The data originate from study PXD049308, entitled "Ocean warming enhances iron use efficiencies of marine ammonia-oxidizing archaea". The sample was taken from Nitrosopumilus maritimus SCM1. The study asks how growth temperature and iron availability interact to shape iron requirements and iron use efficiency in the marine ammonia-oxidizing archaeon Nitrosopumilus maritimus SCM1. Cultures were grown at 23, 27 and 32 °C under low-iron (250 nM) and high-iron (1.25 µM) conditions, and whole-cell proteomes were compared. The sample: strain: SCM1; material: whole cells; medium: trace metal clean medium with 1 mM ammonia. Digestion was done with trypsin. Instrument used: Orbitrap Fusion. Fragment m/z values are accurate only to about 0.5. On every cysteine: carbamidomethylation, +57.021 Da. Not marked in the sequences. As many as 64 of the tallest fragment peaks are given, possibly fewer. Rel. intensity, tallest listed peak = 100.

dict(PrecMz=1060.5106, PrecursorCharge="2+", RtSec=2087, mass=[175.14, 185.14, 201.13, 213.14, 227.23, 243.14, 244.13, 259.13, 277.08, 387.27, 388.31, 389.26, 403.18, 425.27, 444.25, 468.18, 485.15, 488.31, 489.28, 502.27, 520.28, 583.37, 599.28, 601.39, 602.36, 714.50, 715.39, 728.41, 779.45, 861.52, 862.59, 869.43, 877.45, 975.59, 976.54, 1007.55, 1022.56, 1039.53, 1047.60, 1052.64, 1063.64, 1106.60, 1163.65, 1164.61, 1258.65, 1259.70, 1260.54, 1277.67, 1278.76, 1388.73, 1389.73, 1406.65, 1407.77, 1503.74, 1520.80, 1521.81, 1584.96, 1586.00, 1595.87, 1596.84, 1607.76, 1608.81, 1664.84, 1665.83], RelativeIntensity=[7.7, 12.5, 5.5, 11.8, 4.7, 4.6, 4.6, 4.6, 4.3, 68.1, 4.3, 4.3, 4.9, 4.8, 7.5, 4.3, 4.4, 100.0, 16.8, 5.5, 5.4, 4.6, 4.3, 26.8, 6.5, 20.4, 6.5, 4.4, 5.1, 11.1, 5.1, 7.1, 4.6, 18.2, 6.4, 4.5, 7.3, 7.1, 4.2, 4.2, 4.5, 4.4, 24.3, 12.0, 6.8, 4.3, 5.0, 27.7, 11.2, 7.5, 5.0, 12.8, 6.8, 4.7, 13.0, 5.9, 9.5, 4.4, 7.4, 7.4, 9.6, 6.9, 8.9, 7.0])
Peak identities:
mz,ion
175.14,y1+
387.27,y3+
488.31,y4+
601.39,y5+
714.50,y6+
861.52,y7+
975.59,y8+
1106.60,y9+
1163.65,y10+
1277.67,y11+
1520.80,y13+
1607.76,y14+
1664.84,y15+
213.14,b2+
1503.74,y13-NH3+
185.14,a2+
1406.65,b13+ or y12+
388.31,y3+ 13C
489.28,y4+ 13C
602.36,y5+ 13C
715.39,y6+ 13C
862.59,y7+ 13C
976.54,y8+ 13C
1164.61,y10+ 13C
1278.76,y11+ 13C
1521.81,y13+ 13C
1608.81,y14+ 13C
1665.83,y15+ 13C
Leading candidate: VLENGSNENGMNFLITPDR (confident)
PTMs: none | Calculated monoisotopic mass: 2119.0004 Da | Precursor error: +2.9 ppm | Matched intensity: 71% | Cleavages seen: 14 of 18 | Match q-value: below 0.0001 | Measured neutral mass: 2119.007 Da